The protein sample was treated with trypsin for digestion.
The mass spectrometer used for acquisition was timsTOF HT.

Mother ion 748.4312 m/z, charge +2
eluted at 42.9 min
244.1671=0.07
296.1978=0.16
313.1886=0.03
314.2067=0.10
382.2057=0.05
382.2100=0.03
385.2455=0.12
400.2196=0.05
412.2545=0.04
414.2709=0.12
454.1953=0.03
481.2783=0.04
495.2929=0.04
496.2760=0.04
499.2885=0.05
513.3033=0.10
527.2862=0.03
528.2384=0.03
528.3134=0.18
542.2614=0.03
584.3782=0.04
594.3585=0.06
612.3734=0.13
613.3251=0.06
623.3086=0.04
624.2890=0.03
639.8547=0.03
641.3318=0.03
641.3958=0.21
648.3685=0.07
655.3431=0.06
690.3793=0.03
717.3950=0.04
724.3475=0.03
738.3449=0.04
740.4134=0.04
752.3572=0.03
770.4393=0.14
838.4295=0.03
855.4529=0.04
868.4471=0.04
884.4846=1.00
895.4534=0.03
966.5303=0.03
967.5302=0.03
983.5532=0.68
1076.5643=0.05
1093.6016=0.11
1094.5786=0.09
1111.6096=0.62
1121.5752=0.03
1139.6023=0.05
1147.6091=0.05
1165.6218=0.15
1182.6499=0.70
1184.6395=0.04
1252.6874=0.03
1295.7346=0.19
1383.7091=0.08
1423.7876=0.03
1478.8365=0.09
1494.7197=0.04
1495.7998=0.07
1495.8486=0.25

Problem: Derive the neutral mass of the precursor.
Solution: Multiplying (m/z − 1.00728) by 2 gives a neutral mass of 1494.848 Da.

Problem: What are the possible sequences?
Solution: LSIAQVNEINGLPK [confident, 99%]

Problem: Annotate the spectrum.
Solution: 244.1671 y2; 414.2709 y4; 528.3134 y5; 641.3958 y6; 770.4393 y7; 884.4846 y8; 983.5532 y9; 1111.6096 y10; 1182.6499 y11; 1295.7346 y12; 648.3685 y12^2; 314.2067 b3; 385.2455 b4; 513.3033 b5; 612.3734 b6; 855.4529 b8; 1139.6023 b11; 1252.6874 b12; 966.5303 y9-NH3; 1093.6016 y10-H2O; 1094.5786 y10-NH3; 1165.6218 y11-NH3; 639.8547 y12-NH3^2; 296.1978 b3-H2O; 495.2929 b5-H2O; 496.2760 b5-NH3; 594.3585 b6-H2O; 838.4295 b8-NH3; 584.3782 a6; 1495.8486 p; 313.1886 internal IAQ; 382.2100 internal NGLP; 400.2196 internal SIAQ; 412.2545 internal IAQV; 967.5302 y9-NH3 isotope

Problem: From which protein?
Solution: Molybdopterin-binding protein (D1632_09080, A0A3M7LCN3), residues 88 to 101.

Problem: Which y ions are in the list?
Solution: y2, y4, y5, y6, y7, y8, y9, y10, y11 and y12.

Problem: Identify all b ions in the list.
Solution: b3, b4, b5, b6, b8, b11 and b12.

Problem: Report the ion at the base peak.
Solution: m/z 884.4846 is identified as y8, representing the last 8 residues (NEINGLPK), charge 1+.